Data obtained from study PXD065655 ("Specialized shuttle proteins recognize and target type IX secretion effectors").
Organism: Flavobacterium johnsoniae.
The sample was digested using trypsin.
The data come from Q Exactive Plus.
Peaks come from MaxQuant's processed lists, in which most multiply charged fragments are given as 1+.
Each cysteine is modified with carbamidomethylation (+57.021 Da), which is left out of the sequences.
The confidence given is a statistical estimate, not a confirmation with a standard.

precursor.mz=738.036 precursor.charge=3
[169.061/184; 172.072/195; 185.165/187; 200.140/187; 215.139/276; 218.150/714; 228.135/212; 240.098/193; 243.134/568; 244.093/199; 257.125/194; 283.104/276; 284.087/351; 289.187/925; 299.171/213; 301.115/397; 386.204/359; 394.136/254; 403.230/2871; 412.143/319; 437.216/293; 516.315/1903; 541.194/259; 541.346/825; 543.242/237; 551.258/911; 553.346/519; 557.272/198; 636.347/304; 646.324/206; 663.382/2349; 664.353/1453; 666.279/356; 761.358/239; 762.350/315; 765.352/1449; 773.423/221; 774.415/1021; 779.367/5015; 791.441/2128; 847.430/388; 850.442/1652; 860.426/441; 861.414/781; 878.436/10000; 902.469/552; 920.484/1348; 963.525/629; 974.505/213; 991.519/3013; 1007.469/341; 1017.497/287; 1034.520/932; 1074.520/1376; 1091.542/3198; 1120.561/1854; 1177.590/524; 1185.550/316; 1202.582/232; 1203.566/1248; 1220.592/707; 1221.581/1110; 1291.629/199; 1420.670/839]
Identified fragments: 218.150 (y2 +AK); 289.187 (y3 +A); 403.230 (y4 +N); 516.315 (y5 +I); 663.382 (y6 +F); 791.441 (y7 +Q); 920.484 (y8 +E); 1034.520 (y9 +N); 1091.542 (y10 +G); 1220.592 (y11 +E); 437.216 (b4); 551.258 (b5 +N); 779.367 (b7 +ID); 878.436 (b8 +V); 991.519 (b9 +L); 1120.561 (b10 +E); 1177.590 (b11 +G); 1291.629 (b12 +N); 1420.670 (b13 +E); 200.140 (y2-H2O); 386.204 (y4-NH3); 774.415 (y7-NH3); 902.469 (y8-H2O); 1017.497 (y9-NH3); 1074.520 (y10-NH3); 1202.582 (y11-H2O); 1203.566 (y11-NH3); 761.358 (b7-H2O); 860.426 (b8-H2O); 861.414 (b8-NH3); 850.442 (a8); 963.525 (a9); 172.072 (int GN); 215.139 (int LE-CO); 228.135 (int NI); 243.134 (int LE); 244.093 (int NE); 257.125 (int NAA); 283.104 (int EGN-H2O); 299.171 (int INA); 301.115 (int EGN)
Proposed peptides:
1. LGEHNIDVLEGNEQFINAAK with an M+1 precursor (prob. 0.90)
Mods: none
Chemical formula: C96H151N27O33
Taxon: Sus scrofa
Measured neutral mass: 2211.086 Da (M+1 peak)
Residues the ladder does not order: L1-H4, I6-D7, A19-K20